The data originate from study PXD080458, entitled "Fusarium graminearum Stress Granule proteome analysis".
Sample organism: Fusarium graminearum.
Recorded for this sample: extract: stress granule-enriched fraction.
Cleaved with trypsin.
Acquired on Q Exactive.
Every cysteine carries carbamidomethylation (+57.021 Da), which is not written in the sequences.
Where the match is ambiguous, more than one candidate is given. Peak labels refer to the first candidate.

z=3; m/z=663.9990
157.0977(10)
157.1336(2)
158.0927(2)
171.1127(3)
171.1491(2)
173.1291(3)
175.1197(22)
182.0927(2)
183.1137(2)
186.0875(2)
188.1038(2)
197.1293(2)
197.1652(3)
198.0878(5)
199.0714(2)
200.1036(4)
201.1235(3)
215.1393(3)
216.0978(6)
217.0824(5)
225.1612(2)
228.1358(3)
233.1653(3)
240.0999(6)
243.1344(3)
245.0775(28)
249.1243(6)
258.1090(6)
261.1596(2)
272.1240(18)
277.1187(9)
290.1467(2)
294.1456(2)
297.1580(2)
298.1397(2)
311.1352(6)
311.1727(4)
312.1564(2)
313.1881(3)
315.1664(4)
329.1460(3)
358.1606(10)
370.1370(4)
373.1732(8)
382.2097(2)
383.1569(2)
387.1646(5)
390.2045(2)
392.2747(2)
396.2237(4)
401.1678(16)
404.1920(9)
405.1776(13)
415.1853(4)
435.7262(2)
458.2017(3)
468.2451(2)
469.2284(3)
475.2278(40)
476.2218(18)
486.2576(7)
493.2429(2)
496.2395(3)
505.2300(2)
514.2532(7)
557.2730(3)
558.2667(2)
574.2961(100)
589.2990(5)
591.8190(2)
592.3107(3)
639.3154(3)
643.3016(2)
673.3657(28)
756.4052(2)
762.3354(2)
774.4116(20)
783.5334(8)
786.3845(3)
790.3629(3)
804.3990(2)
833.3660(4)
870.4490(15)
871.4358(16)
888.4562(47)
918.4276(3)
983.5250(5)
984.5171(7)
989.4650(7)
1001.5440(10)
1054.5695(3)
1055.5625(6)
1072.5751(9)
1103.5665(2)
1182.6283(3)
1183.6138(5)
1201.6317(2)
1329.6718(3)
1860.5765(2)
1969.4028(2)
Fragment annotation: 175.1197: y(1) +R, 290.1467: y(2) +D, 404.1920: y(3) +N, 475.2278: y(4) +A, 574.2961: y(5) +V, 673.3657: y(6) +V, 774.4116: y(7) +T, 888.4562: y(8) +N, 1001.5440: y(9) +I, 1072.5751: y(10) +A, 1329.6718: y(12) +EQ, 157.0977: b(2) +GV, 272.1240: b(3) +D, 401.1678: b(4) +E, 514.2532: b(5) +I, 790.3629: b(7) +FE, 918.4276: b(8) +Q, 989.4650: b(9) +A, 158.0927: y(1)-17, 387.1646: y(3)-17, 458.2017: y(4)-17, 557.2730: y(5)-17, 756.4052: y(7)-18, 870.4490: y(8)-18, 871.4358: y(8)-17, 435.7262: y(8)-18^2, 983.5250: y(9)-18, 984.5171: y(9)-17, 1054.5695: y(10)-18, 1055.5625: y(10)-17, 1182.6283: y(11)-18, 1183.6138: y(11)-17, 591.8190: y(11)-18^2, 592.3107: y(11)-17^2, 383.1569: b(4)-18, 496.2395: b(5)-18, 373.1732: a(4), 486.2576: a(5), 171.1127: VA internal, 173.1291: TV-28 internal, 183.1137: TV-18 internal, 186.0875: AN internal, 188.1038: NT-28 internal, 198.0878: NT-18 internal, 200.1036: QA internal, 201.1235: TV internal, 215.1393: EI-28 internal, 216.0978: NT internal, 217.0824: DE-28 internal, 228.1358: IN internal, 233.1653: IF-28 internal, 240.0999: EQ-18 internal, 243.1344: EI internal, 245.0775: DE internal, 249.1243: FE-28 internal, 258.1090: EQ internal, 261.1596: IF internal, 277.1187: FE internal, 297.1580: NTV-18 internal, 311.1352: EQA-18 internal, 313.1881: QAI internal, 315.1664: NTV internal, 329.1460: EQA internal, 358.1606: DEI internal, 390.2045: EIF internal, 405.1776: FEQ internal, 505.2300: DEIF internal
What it could be:
1. GVDEIFEQAINTVVANDR [99%]
Modified residues: none; Chemical formula: C85H136N24O31; Theoretical neutral mass: 1988.9803 Da; Precursor error: -2.6 ppm; Explained intensity: 85%; Bonds covered: 16 of 17; Taxon: Gibberella zeae; Precursor neutral mass: 1988.975 Da; Order not shown by the fragments: G1-V2